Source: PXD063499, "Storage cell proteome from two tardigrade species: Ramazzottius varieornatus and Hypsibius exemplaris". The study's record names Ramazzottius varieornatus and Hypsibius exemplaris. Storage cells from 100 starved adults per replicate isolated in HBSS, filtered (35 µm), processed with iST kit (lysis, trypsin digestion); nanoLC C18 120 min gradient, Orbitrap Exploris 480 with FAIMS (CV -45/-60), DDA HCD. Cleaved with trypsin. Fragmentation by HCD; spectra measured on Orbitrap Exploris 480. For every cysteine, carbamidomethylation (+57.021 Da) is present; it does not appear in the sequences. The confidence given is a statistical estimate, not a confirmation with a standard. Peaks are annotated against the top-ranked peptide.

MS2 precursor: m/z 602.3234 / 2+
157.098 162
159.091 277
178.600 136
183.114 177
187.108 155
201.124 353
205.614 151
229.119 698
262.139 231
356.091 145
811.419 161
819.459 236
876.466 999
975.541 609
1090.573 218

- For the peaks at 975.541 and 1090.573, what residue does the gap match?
  Subtraction gives 115.032, which matches the residue mass of aspartate (D) (115.027).

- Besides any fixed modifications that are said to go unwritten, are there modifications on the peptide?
  The answer is no.

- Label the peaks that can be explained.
  262.139  y2
819.459  y7
876.466  y8
975.541  y9
1090.573  y10
229.119  b2
811.419  b8-H2O
201.124  a2
157.098  internal-VG

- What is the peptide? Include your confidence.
  LDVGTETLIDK (0.90)

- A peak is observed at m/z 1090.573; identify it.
  The peak at m/z 1090.573 is y10: the last 10 residues (DVGTETLIDK), charge 1+.

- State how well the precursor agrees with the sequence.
  Calculated m/z: 602.3270; error: -6.0 ppm.